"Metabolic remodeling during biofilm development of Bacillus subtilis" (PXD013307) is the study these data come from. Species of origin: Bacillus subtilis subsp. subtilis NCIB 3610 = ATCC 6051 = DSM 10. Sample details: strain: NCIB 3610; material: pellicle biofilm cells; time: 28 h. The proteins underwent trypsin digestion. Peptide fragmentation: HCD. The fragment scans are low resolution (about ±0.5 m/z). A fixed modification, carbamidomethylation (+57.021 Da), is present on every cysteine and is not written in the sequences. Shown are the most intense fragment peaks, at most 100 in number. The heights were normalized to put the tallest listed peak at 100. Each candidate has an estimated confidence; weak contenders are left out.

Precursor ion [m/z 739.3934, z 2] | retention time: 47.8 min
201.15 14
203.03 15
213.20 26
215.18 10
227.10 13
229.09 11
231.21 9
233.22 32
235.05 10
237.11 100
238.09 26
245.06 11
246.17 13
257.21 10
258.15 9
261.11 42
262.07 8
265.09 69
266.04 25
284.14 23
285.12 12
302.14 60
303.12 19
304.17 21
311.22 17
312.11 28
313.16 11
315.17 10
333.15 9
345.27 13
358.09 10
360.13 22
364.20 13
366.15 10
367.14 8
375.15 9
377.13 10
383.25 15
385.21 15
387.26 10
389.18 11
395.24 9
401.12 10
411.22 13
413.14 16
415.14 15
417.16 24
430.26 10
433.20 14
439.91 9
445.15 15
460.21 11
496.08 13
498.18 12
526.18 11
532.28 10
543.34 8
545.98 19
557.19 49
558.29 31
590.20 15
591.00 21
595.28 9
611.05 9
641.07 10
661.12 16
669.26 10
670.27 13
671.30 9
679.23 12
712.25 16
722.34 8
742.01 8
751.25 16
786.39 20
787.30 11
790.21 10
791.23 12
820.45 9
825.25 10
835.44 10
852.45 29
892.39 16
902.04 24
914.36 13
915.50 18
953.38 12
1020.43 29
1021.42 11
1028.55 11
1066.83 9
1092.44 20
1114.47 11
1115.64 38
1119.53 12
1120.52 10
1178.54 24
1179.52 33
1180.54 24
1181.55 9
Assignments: 246.17 [y2], 345.27 [y3], 460.21 [y4], 557.19 [y5], 670.27 [y6], 914.36 [y8], 1114.47 [y10], 265.09 [b2], 364.20 [b3], 679.23 [b6], 433.20 [b4-18], 1115.64 [b10-18], 237.11 [a2]
Putative peptide: TYVSIDEIPDVVK
P(correct): 0.99
Close rivals: none
Modifications: none
Formula: C67H108N14O23
Calculated monoisotopic mass: 1476.7712 Da
Precursor mass error: +0.7 ppm
Explained intensity: 22%
Bond coverage: 9 of 12
Protein match: Penicillin-binding protein 1A/1B (ponA, P39793)
Residues: 96-108
Observed mass: 1476.772 Da
Residues whose order the peaks leave open: T1-Y2, S4-I5, V12-K13